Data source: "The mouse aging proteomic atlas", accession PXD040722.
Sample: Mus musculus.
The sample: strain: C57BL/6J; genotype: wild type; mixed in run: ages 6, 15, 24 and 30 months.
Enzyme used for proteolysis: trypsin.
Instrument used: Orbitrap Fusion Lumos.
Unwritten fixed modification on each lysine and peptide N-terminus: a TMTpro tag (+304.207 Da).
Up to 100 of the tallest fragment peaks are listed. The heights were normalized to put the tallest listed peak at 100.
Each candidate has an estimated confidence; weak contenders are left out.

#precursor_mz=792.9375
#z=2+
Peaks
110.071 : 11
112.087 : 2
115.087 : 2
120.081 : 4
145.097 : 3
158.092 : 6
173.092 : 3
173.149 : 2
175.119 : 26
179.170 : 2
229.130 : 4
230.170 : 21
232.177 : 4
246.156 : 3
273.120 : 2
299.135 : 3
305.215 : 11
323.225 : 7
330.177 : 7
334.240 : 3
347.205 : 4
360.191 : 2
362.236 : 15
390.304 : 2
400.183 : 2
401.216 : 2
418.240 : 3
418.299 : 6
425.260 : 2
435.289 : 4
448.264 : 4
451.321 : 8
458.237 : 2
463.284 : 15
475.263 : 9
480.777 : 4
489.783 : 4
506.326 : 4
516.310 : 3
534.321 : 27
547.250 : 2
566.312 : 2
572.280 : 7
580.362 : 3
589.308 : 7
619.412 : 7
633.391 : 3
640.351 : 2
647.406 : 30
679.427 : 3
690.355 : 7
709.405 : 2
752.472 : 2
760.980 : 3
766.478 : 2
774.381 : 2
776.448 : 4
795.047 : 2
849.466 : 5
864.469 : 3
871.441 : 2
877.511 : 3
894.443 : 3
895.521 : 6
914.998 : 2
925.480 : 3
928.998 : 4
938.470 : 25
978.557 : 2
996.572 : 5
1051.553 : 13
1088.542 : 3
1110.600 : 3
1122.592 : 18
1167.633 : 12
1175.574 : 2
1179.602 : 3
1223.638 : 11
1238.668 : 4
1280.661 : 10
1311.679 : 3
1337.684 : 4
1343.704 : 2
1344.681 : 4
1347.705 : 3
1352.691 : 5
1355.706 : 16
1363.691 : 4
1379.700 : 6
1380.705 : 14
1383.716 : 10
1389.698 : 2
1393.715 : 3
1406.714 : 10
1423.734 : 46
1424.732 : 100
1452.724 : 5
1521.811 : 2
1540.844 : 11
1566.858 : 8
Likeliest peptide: GTAIFTTNGATAR (prob. 99%)
Molecular formula: C62[13C]7H114N18[15N]2O22
Monoisotopic mass: 1583.8592 Da
Backbone bonds with an ion: 11 of 12
Source protein: Methylmalonate-semialdehyde/malonate-semialdehyde dehydrogenase [acylating], mitochondrial (Aldh6a1, Q9EQ20)
Annotated peaks: 112.087 = R-NH3 immonium; 120.081 = F immonium; 145.097 = internal TA-CO; 158.092 = y(1)-NH3; 173.092 = internal TA; 175.119 = y(1); 229.130 = y(2)-NH3; 246.156 = y(2); 273.120 = internal TNG; 305.215 = intact tag; 330.177 = y(3)-NH3; 334.240 = a(1); 347.205 = y(3); 362.236 = b(1); 401.216 = y(4)-NH3; 418.240 = y(4); 435.289 = a(2); 458.237 = y(5)-NH3; 463.284 = b(2); 475.263 = y(5); 506.326 = a(3); 516.310 = b(3)-H2O; 534.321 = b(3); 572.280 = y(6)-NH3; 589.308 = y(6); 619.412 = a(4); 647.406 = b(4); 690.355 = y(7); 774.381 = y(8)-NH3; 877.511 = b(6)-H2O; 895.521 = b(6); 938.470 = y(9); 978.557 = b(7)-H2O; 996.572 = b(7); 1051.553 = y(10); 1122.592 = y(11); 1167.633 = b(9); 1223.638 = y(12); 1238.668 = b(10)